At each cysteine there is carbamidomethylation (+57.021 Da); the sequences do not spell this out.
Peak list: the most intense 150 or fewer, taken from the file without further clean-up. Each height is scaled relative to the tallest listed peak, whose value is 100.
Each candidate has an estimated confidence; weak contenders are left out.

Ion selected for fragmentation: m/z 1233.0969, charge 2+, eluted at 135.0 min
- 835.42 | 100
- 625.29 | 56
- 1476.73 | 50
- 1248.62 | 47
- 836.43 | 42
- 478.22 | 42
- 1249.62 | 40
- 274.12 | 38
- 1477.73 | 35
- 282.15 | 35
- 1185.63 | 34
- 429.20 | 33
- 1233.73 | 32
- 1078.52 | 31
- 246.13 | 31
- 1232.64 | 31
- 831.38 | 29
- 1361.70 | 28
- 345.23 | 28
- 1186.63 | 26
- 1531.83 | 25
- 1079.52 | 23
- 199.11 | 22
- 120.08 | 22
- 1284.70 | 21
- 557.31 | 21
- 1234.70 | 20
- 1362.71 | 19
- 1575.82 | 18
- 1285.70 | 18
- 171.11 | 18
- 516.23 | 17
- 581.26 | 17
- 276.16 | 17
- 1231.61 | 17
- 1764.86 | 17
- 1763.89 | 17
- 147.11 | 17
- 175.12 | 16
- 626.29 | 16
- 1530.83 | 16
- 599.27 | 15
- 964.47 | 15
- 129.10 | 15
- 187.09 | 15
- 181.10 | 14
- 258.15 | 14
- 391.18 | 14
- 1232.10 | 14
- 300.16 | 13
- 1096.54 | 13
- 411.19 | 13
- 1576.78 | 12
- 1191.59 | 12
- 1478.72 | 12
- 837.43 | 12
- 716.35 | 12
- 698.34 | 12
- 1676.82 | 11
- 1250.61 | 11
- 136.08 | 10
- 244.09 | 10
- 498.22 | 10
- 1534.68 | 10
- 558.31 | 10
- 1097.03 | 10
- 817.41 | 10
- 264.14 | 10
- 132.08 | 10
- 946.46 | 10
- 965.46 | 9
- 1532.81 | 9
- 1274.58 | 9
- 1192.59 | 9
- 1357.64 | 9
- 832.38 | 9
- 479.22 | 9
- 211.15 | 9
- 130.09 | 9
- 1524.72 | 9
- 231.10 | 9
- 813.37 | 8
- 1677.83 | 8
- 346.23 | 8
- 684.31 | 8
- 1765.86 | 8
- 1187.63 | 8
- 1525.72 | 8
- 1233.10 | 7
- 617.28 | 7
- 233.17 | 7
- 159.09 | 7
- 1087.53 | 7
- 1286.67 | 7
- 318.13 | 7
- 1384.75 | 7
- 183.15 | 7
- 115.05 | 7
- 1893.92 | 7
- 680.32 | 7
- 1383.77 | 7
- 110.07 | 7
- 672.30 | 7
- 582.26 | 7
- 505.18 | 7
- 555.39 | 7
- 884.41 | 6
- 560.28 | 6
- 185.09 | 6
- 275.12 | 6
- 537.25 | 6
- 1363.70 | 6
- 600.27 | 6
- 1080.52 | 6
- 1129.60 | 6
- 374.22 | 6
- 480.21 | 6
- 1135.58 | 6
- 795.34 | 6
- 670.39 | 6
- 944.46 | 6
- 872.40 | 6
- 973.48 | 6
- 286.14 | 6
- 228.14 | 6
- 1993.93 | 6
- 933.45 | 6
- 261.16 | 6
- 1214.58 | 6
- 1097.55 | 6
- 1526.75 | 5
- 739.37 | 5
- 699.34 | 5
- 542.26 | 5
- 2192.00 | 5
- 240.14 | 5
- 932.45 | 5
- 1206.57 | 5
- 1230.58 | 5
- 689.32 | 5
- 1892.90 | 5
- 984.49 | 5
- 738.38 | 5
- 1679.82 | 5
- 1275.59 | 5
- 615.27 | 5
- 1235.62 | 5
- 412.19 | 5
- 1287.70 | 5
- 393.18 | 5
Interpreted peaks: 120.08 -> imm(F), 129.10 -> y1-H2O, 130.09 -> y1-NH3, 147.11 -> y1, 159.09 -> imm(W), 171.11 -> LG internal, 181.10 -> PT-H2O internal, 183.15 -> PI-CO internal, 199.11 -> PT internal, 211.15 -> PI internal, 228.14 -> LN internal, 231.10 -> TE internal, 233.17 -> IF-CO internal, 244.09 -> NE internal, 246.13 -> a2, 258.15 -> y2-H2O, 261.16 -> IF internal, 274.12 -> b2, 275.12 -> b2 13C, 276.16 -> y2, 282.15 -> PTT-H2O internal, 286.14 -> DLG internal, 300.16 -> PTT internal, 318.13 -> TES internal, 391.18 -> y3, 429.20 -> PTTE internal, 478.22 -> y4, 479.22 -> y4 13C, 516.23 -> PTTES internal, 560.28 -> PIFSD internal, 617.28 -> PTTEST internal, 625.29 -> y5, 626.29 -> y5 13C, 689.32 -> PIFSDE internal, 738.38 -> y6, 817.41 -> y7-H2O, 835.42 -> y7, 836.43 -> y7 13C, 946.46 -> y8-H2O, 964.47 -> y8, 965.46 -> y8 13C, 1078.52 -> y9, 1079.52 -> y9 13C, 1080.52 -> y9 13C2, 1087.53 -> y20-H2O++, 1096.54 -> y20++, 1097.03 -> y20++ 13C, 1191.59 -> y10, 1192.59 -> y10 13C, 1233.10 -> prec++, 1248.62 -> y11, 1249.62 -> y11 13C, 1361.70 -> y12, 1362.71 -> y12 13C, 1363.70 -> y12 13C2, 1476.73 -> y13, 1477.73 -> y13 13C, 1763.89 -> y16
Proposed peptides:
* SWPTTESTVDLGLNEPIFSDEK (prob. 99%)
PTMs: none | Calculated monoisotopic mass: 2464.1646 Da | Matched intensity: 54% | Protein match: Mitochondrial 37S ribosomal protein MRPS17 (CAALFM_C400660WA, Q59SJ6) | Species: Candida albicans | Order not fixed by the main ion series: S1-W2, P3-E6, S7-V9

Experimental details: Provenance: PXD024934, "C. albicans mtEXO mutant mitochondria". Source organism: Candida albicans. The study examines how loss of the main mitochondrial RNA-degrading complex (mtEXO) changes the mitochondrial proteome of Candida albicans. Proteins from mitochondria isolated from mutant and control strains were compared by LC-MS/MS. Experimental condition: material: isolated mitochondria; extract: FASP trypsin digest. Protease used: trypsin. Fragmentation was carried out by HCD, with LTQ Orbitrap Elite as the instrument.